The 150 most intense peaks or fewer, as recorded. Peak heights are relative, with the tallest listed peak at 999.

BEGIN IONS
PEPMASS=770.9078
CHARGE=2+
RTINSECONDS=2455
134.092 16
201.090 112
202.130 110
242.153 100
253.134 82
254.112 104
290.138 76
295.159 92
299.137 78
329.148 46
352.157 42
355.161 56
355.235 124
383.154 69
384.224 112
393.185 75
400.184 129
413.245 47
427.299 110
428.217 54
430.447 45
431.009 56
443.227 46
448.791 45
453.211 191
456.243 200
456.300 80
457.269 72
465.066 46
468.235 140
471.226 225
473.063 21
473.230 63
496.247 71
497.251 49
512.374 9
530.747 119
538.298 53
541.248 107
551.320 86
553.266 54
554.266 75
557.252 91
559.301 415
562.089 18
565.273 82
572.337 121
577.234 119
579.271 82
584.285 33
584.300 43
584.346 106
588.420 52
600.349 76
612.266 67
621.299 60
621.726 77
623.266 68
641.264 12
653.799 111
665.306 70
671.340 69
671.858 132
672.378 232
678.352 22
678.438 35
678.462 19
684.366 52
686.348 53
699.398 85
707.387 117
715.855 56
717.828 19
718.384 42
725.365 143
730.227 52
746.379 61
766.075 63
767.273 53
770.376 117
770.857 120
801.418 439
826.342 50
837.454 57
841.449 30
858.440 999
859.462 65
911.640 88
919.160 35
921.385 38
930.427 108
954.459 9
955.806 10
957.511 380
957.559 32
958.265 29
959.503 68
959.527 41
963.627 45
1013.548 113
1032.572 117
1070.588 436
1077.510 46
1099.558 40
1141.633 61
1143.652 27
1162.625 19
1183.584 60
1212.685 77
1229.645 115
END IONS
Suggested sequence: EAQAALVGELGGAAGAR
Confidence: confident
Mods: none | Precursor mass error: +0.3 ppm | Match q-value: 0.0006 | Protein: Tr-type G domain-containing protein (CHLRE_11g467553v5, A0A2K3D792)
Fragment matches:
b2 201.090
b3 329.148
internal AALV 355.235
b4-NH3 383.154
internal QAAL 384.224
b4 400.184
y5-NH3 428.217
a5 443.227
b5-H2O 453.211
b5 471.226
y7 559.301
b6 584.300
y8 672.378
y9 801.418
y10 858.440
y11 957.511
y12 1070.588
y13 1141.633
y14 1212.685

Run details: Species of origin: Chlamydomonas reinhardtii. The digesting enzyme was trypsin. Analysis was carried out on Q Exactive.